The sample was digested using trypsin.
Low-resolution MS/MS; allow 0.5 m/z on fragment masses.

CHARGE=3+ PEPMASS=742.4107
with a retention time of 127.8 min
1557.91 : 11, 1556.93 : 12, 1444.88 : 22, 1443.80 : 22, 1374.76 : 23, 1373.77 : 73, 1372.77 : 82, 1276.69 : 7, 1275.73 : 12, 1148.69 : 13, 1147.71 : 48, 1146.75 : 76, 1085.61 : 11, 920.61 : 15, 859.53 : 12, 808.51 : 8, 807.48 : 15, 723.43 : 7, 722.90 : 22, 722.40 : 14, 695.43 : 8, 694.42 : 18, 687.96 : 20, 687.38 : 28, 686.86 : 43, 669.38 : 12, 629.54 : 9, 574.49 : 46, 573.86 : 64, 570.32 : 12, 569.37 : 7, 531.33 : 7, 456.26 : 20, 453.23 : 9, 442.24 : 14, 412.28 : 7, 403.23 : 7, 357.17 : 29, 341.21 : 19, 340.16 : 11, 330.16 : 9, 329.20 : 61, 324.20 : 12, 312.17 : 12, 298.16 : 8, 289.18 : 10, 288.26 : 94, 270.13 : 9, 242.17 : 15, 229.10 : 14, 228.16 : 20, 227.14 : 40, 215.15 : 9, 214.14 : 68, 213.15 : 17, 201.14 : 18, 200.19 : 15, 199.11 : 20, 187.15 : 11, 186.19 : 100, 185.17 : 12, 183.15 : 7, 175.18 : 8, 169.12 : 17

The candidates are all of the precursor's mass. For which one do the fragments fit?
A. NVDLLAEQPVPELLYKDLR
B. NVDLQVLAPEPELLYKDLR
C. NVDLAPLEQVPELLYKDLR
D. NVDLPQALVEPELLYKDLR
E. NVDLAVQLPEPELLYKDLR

Which one? B, NVDLQVLAPEPELLYKDLR. b and y ions matched in the spectrum: 12 for A, 20 for B, 16 for C, 15 for D and 15 for E.

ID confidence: 0.99
Assigned peaks: 175.18 y1; 186.19 a2; 214.14 b2; 288.26 y2; 312.17 b3-NH3; 329.20 b3; 403.23 y3; 442.24 b4; 531.33 y4; 570.32 b5; 573.86 y9 2+; 629.54 y10-H2O 2+; 669.38 b6; 686.86 y11 2+; 694.42 y5; 695.43 y5 M+1; 722.40 y12 2+; 807.48 y6; 808.51 y6 M+1; 920.61 y7; 1146.75 y9; 1147.71 y9 M+1; 1275.73 y10; 1276.69 y10 M+1; 1372.77 y11; 1373.77 y11 M+1; 1443.80 y12; 1444.88 y12 M+1; 1556.93 y13; 1557.91 y13 M+1